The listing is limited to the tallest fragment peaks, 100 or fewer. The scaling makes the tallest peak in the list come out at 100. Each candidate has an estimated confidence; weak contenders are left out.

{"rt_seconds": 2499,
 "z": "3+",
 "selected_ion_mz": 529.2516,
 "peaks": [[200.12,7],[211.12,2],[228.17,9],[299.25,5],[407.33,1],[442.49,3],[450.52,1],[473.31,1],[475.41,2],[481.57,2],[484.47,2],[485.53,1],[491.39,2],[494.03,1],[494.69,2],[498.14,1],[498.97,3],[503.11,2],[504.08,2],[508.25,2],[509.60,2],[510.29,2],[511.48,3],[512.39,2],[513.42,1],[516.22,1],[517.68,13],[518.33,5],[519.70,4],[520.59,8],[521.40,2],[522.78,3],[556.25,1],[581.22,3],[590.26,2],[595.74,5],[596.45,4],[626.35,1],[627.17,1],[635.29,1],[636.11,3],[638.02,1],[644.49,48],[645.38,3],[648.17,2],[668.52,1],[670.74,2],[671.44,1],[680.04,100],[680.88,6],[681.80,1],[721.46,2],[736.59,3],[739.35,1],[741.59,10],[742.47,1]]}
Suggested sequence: NLAPHWQSAASEM(+15.99)K
Assignment confidence: near certain
Modifications: oxidation on M13; Elemental formula: C68H104N20O22S; Calculated monoisotopic mass: 1584.7355 Da; Bond coverage: 6 of 13; Precursor neutral mass: 1584.733 Da
Identified fragments:
200.12	a(2)
228.17	b(2)
299.25	b(3)
510.29	y(4)
581.22	y(5)
595.74	y(10)++
644.49	y(11)++
680.04	y(12)++
736.59	y(13)++

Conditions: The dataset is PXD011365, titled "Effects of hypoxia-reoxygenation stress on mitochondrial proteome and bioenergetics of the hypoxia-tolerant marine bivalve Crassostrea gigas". The material is from Magallana gigas. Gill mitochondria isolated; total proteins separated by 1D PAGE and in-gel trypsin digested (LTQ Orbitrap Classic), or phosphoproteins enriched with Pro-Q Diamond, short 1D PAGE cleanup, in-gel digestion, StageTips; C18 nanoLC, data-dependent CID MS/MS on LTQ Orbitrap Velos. The digestion used trypsin. For these spectra the fragmentation method was CID. Fragment masses are of low resolution, good to about 0.5 m/z.